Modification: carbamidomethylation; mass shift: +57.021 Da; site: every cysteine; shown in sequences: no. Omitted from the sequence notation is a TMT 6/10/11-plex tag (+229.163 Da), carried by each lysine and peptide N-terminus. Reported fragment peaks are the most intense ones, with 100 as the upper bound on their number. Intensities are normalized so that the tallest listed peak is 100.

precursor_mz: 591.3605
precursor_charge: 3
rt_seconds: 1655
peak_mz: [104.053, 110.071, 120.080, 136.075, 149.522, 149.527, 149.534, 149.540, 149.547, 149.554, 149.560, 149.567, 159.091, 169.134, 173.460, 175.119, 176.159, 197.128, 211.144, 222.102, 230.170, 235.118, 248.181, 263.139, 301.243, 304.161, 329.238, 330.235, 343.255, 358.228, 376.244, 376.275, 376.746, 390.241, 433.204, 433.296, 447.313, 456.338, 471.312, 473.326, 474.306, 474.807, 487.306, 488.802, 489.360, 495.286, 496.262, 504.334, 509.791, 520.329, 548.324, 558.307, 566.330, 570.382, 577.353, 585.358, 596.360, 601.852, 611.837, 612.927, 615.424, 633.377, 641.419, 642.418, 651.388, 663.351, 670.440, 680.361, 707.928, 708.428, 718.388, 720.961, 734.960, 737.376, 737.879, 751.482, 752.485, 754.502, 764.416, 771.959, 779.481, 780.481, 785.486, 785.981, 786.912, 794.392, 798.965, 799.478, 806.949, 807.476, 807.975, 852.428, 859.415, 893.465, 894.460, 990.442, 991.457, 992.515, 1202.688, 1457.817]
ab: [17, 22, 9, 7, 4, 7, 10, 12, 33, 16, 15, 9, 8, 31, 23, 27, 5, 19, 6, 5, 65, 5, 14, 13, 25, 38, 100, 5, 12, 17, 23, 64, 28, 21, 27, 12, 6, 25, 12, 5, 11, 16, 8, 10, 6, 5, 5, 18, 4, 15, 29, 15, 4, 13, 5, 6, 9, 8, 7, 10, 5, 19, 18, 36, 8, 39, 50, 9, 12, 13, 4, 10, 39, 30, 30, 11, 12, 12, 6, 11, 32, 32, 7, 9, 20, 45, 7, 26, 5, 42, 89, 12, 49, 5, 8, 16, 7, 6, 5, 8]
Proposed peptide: QLVALLKDEER
Posterior probability: 99%
Other contenders: -
PTMs: only the fixed ones
Calculated mass: 1771.0609 Da
Share of listed intensity explained: 23%
Bonds covered: 9 of 10
Protein: Epsin-2 (EPN2, O95208)
Location: 129-139
Species: Homo sapiens
Stretches of unproven order: L6-K7
Matched peaks: 230.170: whole tag | 670.440: b8 2+ | 734.960: b9 2+ | 304.161: y2 | 175.119: y1 | 433.204: y3 | 799.478: b10 2+ | 641.419: b4 | 358.228: b1 | 570.382: b3 | 708.428: y10 2+ iso1 | 707.928: y10 2+ | 471.312: b2 | 754.502: b5 | 612.927: b7 2+ | 651.388: y9 2+ | 601.852: y8 2+ | 585.358: p-H2O 3+ | 1202.688: y8 | 330.235: a1 | 566.330: y7 2+ | 509.791: y6 2+

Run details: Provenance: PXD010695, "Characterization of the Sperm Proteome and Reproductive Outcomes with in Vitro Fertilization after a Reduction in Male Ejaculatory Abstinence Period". Organism of origin: Homo sapiens. Conditions of this sample: material: sperm from semen; clinical group: normal. Proteolytic enzyme: trypsin. How were the spectra acquired? On Orbitrap Fusion, using HCD.